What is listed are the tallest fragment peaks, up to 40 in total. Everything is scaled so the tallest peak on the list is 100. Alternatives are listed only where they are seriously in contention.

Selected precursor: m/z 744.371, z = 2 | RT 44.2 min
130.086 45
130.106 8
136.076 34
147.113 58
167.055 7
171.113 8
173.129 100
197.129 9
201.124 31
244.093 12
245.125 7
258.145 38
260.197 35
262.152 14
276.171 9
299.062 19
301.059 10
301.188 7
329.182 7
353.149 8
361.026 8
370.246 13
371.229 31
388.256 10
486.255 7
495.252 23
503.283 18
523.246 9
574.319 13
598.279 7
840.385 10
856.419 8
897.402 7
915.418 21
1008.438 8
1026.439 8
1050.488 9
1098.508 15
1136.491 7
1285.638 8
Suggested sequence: SLGASLTPYADQLK, carrying an aluminium ion in place of three protons (+23.958 Da) at an undetermined site
Probability: 0.90
Source protein: Apolipoprotein A-IV (APOA4, F6RZ27) | Position in protein: 177-190 | Species: Equus caballus | Measured neutral mass: 1486.727 Da
Fragment assignments:
130.086,y1-NH3
136.076,imm Y
147.113,y1
171.113,LG internal
173.129,a2
201.124,b2
258.145,b3
260.197,y2
301.188,a4
329.182,b4
370.246,y3-H2O
371.229,y3-NH3
388.256,y3
598.279,y5
840.385,y7-H2O

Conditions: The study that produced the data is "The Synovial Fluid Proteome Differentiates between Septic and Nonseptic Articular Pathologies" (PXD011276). The sample material stems from Equus caballus. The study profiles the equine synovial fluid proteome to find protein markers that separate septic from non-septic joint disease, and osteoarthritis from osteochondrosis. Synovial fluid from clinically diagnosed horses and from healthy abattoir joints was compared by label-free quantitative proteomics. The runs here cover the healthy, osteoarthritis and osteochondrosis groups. Synovial fluid treated with hyaluronidase, low-abundance proteins enriched with ProteoMiner beads, on-bead trypsin digestion with RapiGest; nano-LC C18 2 h gradient, Q Exactive HF positive DDA top12 HCD; Progenesis QI label-free quantification. The sample: material: synovial fluid; health: healthy; collection: post mortem, abattoir; extract: ProteoMiner low-abundance protein enrichment, on-bead tryptic digest. Proteins were cut into peptides with trypsin.